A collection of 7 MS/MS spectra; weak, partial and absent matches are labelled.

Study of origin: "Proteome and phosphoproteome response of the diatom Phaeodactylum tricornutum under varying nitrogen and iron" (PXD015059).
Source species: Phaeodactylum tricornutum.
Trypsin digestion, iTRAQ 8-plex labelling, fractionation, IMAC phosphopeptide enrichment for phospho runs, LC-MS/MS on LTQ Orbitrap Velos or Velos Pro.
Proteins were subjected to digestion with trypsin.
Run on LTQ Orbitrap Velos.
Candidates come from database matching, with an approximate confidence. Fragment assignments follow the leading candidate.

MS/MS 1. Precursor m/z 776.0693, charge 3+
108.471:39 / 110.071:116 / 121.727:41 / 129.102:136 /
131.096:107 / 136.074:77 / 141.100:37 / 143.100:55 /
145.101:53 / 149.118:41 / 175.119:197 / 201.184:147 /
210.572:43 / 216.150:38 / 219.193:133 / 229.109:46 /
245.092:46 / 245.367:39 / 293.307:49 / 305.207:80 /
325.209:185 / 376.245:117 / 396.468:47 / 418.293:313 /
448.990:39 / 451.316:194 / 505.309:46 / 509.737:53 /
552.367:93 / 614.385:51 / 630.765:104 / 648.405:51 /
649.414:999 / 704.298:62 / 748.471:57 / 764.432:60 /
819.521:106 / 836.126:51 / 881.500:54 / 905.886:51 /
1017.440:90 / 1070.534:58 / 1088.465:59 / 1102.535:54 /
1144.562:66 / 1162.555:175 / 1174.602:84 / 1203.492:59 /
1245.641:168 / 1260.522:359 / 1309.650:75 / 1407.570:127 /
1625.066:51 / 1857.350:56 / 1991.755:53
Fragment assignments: 451.316 = y1+ +K[iTRAQ8plex] | 552.367 = y2+ +T | 649.414 = y3+ +P | 325.209 = y3++ | 748.471 = y4+ +V | 819.521 = y5+ +A | 418.293 = b1+ +[iTRAQ8plex]-L | 1017.440 = b6+ | 1088.465 = b7+ +A | 1203.492 = b8+ +D | 1260.522 = b9+ +G | 1407.570 = b10+ +F | 1162.555 = b9-H3PO4+
Candidate: [iTRAQ8plex]-LSS[Phospho]ETDADGFVAVPTK[iTRAQ8plex] isolated at M+1
Assignment confidence: uncertain, 45%
Other candidates: [iTRAQ8plex]-LS[Phospho]SETDADGFVAVPTK[iTRAQ8plex] isolated at M+1 (outside chance, 25%); [iTRAQ8plex]-LSSET[Phospho]DADGFVAVPTK[iTRAQ8plex] isolated at M+1 (outside chance, 25%)
Species: Phaeodactylum tricornutum

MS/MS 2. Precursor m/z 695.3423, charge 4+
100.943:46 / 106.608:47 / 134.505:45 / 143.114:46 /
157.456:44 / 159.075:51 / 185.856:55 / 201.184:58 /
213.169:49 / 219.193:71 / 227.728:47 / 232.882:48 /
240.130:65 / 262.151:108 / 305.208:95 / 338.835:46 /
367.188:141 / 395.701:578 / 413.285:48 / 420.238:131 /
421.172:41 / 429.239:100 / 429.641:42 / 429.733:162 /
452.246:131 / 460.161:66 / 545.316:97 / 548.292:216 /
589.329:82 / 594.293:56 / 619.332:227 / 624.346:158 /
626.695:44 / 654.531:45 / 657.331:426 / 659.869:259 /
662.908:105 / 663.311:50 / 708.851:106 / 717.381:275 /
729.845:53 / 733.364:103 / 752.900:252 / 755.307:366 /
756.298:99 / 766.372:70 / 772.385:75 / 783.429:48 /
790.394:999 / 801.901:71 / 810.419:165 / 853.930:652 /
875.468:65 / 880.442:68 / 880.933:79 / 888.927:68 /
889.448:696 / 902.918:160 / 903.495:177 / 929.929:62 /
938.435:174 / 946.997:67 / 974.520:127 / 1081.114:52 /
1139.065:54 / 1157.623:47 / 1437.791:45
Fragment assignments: 262.151 = y2+ +SR | 755.307 = y7+ | 708.851 = y11++ | 766.372 = y12++ +D | 801.901 = y13++ +A | 902.918 = y15++ +SD | 938.435 = y16++ +A | 420.238 = b1+ +[iTRAQ8plex]-N[Deamidated] | 548.292 = b3+ +GA | 619.332 = b4+ +A | 733.364 = b5+ +N | 790.394 = b6+ +G | 903.495 = b7+ +I | 974.520 = b8+ +A | 657.331 = y7-H3PO4+ | 545.316 = y8-H3PO4++ | 624.346 = y10-H3PO4++ | 659.869 = y11-H3PO4++ | 717.381 = y12-H3PO4++ | 752.900 = y13-H3PO4++ | 810.419 = y14-H3PO4++ | 853.930 = y15-H3PO4++ | 889.448 = y16-H3PO4++ | 929.929 = y16-NH3++ | 772.385 = b6-H2O+ | 159.075 = int(AS)
Candidate: [iTRAQ8plex]-N[Deamidated]GAANGIASDADAASK[iTRAQ8plex]PT[Phospho]GASSR
Assignment confidence: probable, 90%
Other candidates: none close
Calculated monoisotopic mass: 2777.3443 Da
Intensity explained: 66%
Bonds covered: 12 of 22

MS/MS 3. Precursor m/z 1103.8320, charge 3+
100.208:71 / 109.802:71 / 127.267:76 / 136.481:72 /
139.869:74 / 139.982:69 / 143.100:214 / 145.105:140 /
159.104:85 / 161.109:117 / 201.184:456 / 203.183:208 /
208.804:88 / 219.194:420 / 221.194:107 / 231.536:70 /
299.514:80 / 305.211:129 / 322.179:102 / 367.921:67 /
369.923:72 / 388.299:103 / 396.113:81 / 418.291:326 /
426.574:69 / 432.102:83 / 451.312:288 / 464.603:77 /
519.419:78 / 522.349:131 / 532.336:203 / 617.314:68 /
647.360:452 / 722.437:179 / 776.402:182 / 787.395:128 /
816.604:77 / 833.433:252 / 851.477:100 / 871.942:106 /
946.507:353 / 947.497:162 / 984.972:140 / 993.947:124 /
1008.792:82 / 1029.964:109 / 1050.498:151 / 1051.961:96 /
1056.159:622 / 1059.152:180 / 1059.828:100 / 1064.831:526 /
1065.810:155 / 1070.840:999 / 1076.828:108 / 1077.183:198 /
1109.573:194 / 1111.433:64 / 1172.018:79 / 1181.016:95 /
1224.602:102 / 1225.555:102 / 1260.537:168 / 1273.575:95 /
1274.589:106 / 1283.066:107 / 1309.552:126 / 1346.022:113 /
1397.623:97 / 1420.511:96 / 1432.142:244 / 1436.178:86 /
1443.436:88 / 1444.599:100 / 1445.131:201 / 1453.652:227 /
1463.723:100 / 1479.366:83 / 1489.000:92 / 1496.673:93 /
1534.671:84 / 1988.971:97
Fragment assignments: 451.312 = y1+ +K[iTRAQ8plex] | 522.349 = y2+ +A | 722.437 = y4+ +EA | 851.477 = y5+ +E | 1109.573 = y7+ +EE | 1224.602 = y8+ +D | 418.291 = b1+ +[iTRAQ8plex]-L | 532.336 = b2+ +N | 647.360 = b3+ +D | 776.402 = b4+ +E | 833.433 = b5+ +G | 946.507 = b6+ +I | 871.942 = b13-H3PO4++ | 993.947 = b15-H3PO4++ | 1309.552 = b20-H3PO4++ | 1070.840 = parent-H3PO4+++ | 305.211 = intact tag
Candidate: [iTRAQ8plex]-LNDEGIPDREETS[Phospho]EDDEEEEAAK[iTRAQ8plex] isolated at M+1
Assignment confidence: favoured, 65%
Other candidates: [iTRAQ8plex]-LNDEGIPDREET[Phospho]SEDDEEEEAAK[iTRAQ8plex] isolated at M+1 (outside chance, 30%)
Species: Phaeodactylum tricornutum

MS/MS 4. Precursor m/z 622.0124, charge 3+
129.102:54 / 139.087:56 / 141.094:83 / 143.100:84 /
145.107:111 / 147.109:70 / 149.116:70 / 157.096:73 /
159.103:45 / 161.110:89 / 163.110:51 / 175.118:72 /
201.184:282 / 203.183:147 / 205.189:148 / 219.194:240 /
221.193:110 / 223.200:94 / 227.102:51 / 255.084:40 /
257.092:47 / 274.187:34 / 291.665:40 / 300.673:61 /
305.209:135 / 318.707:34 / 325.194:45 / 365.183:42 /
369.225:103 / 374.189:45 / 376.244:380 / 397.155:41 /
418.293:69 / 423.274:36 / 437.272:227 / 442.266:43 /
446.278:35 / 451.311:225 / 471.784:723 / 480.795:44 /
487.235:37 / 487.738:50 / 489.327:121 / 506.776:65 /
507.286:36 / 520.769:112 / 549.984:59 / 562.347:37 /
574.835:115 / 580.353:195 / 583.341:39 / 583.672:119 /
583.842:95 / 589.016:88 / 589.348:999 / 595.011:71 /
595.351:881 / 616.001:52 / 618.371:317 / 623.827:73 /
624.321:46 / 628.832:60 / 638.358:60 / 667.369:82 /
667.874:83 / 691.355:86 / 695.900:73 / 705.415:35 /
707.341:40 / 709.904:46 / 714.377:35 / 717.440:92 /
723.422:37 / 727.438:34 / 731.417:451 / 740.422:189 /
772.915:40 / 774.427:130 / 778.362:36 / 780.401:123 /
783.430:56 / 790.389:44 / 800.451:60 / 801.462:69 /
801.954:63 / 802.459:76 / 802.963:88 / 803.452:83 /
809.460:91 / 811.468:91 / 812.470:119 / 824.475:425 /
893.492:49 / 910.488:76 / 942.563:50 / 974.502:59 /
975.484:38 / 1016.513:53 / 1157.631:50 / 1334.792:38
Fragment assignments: 451.311 = y1+ +K[iTRAQ8plex] | 580.353 = y2+ +Q[Deamidated] | 824.475 = y4+ +PF | 623.827 = y7++ +VRS[Phospho] | 376.244 = b1+ +[iTRAQ8plex]-A | 489.327 = b2+ +I | 618.371 = b3+ +E | 717.440 = b4+ +V | 437.272 = b5++ +R | 520.769 = b6++ +S[Phospho] | 707.341 = b9++ +PFQ[Deamidated] | 562.347 = y2-H2O+ | 893.492 = y5-H3PO4+ | 487.235 = y5-H2O++ | 574.835 = y7-H3PO4++ | 695.900 = y9-H3PO4++ | 942.563 = b6-H3PO4+ | 471.784 = b6-H3PO4++ | 589.348 = parent-H3PO4+++ | 616.001 = parent-H2O+++ | 305.209 = intact tag
Candidate: [iTRAQ8plex]-AIEVRS[Phospho]PFQ[Deamidated]K[iTRAQ8plex]
Assignment confidence: probable, 90%
Other candidates: none close
Calculated monoisotopic mass: 1863.0117 Da
Intensity explained: 39%
Bonds covered: 8 of 9
Species: Phaeodactylum tricornutum

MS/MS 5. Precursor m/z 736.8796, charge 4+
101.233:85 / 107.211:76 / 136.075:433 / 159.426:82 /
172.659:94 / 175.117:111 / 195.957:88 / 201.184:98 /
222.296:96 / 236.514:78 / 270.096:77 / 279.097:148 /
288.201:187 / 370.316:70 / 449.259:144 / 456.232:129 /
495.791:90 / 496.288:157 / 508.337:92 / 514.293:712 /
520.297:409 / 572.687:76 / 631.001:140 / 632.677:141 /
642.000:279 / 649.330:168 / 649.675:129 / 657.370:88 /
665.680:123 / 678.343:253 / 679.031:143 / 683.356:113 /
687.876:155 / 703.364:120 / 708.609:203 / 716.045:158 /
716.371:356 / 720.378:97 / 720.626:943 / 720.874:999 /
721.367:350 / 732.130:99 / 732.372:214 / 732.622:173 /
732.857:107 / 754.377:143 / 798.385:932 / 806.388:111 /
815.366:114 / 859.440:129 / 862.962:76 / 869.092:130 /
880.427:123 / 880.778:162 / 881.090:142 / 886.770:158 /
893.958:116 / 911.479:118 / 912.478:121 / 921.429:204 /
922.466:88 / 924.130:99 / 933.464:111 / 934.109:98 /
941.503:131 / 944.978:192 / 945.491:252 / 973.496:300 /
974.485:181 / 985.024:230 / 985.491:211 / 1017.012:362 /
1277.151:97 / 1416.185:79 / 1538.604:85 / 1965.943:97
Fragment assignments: 175.117 = y1+ +R | 288.201 = y2+ +I | 806.388 = y6+ | 921.429 = y7+ +D | 944.978 = y13++ | 973.496 = y14++ +G | 649.330 = y14+++ | 1017.012 = y15++ +S | 678.343 = y15+++ | 716.045 = y16+++ +L | 754.377 = y17+++ +D | 449.259 = b2+ +[iTRAQ8plex]-GS | 520.297 = b3+ +A | 683.356 = b4+ +Y | 798.385 = b5+ +D | 911.479 = b6+ +L | 893.958 = b12++ | 642.000 = b13+++ +H | 720.626 = parent-CH4SO++++ | 732.130 = parent-H2O++++ | 732.372 = parent-NH3++++ | 136.075 = Imm-Y | 720.874 = parent-CH4SO++++ iso1 | 732.622 = parent-NH3++++ iso1 | 912.478 = b6+ iso1
Candidate: [iTRAQ8plex]-GSAYDLSGPSK[iTRAQ8plex]DHVDELM[Oxidation]EIR isolated at M+1
Assignment confidence: secure, 99%
Other candidates: none close
Calculated monoisotopic mass: 2942.4905 Da
Intensity explained: 50%
Bonds covered: 13 of 20
Species: Phaeodactylum tricornutum

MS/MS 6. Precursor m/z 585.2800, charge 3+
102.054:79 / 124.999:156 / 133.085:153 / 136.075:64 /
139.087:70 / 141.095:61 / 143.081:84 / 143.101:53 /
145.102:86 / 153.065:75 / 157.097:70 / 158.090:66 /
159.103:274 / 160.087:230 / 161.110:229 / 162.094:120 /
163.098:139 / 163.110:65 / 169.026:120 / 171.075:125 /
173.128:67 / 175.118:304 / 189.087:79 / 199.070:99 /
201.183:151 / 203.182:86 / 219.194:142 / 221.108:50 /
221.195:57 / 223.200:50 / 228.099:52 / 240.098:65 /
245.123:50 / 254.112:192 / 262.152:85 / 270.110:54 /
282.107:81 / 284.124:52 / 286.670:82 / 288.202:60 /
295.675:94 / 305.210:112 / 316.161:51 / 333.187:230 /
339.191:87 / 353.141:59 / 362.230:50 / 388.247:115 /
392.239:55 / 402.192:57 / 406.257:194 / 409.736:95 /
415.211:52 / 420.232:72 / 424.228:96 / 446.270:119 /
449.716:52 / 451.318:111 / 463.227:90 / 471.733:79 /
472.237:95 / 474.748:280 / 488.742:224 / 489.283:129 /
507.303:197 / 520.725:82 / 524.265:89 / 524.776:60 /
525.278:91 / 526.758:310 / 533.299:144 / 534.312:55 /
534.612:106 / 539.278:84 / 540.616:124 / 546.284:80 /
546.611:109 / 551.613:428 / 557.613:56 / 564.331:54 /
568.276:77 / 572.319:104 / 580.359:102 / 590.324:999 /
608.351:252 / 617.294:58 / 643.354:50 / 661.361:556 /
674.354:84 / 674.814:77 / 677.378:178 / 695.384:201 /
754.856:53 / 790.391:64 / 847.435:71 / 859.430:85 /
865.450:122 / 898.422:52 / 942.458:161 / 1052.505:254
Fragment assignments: 175.118 = y1+ +R | 262.152 = y2+ +S | 333.187 = y3+ +A | 446.270 = y4+ +L | 533.299 = y5+ +S | 590.324 = y6+ +G | 661.361 = y7+ +A | 790.391 = y8+ +E | 406.257 = b1+ +[iTRAQ8plex]-T | 507.303 = b2+ +T | 608.351 = b3+ +T | 695.384 = b4+ +S | 158.090 = y1-NH3+ | 245.123 = y2-NH3+ | 316.161 = y3-NH3+ | 572.319 = y6-H2O+ | 643.354 = y7-H2O+ | 859.430 = y9-H3PO4+ | 520.725 = y10-H2O++ | 677.378 = b4-H2O+ | 865.450 = b6-H3PO4+ | 580.359 = a3+ | 102.054 = Imm-E | 305.210 = intact tag
Candidate: [iTRAQ8plex]-TTTSTS[Phospho]EAGSLASR isolated at M+1
Assignment confidence: favoured, 80%
Other candidates: [iTRAQ8plex]-TTTST[Phospho]SEAGSLASR isolated at M+1 (outside chance, 10%); [iTRAQ8plex]-TTTS[Phospho]TSEAGSLASR isolated at M+1 (outside chance, 10%)
Species: Phaeodactylum tricornutum

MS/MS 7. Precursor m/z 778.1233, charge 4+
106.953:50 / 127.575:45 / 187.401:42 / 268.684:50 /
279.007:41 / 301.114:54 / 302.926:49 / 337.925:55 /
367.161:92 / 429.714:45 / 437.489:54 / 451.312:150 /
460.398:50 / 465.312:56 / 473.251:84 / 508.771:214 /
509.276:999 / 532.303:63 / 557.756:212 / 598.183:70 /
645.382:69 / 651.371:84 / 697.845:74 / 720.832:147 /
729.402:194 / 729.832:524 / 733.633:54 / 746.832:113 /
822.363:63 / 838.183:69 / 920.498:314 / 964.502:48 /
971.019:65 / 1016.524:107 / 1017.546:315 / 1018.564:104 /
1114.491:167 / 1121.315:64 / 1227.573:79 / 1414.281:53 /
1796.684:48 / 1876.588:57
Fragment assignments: 451.312 = y1+ +K[iTRAQ8plex] | 920.498 = y6+ | 1017.546 = y7+ +P | 509.276 = y7++ | 1114.491 = b8+ | 1227.573 = b9+ +I | 532.303 = b3-H3PO4+ | 645.382 = b4-H3PO4+ | 1016.524 = b8-H3PO4+
Candidate: [iTRAQ8plex]-SAS[Phospho]IGENAIGTTTNTDSSPPGDEAK[iTRAQ8plex] isolated at M+1
Assignment confidence: uncertain, 55%
Other candidates: [iTRAQ8plex]-S[Phospho]ASIGENAIGTTTNTDSSPPGDEAK[iTRAQ8plex] isolated at M+1 (outside chance, 30%); [iTRAQ8plex]-S[Phospho]ASIGENAIGTTTN[Deamidated]TDSSPPGDEAK[iTRAQ8plex] (outside chance, 5%)
Species: Phaeodactylum tricornutum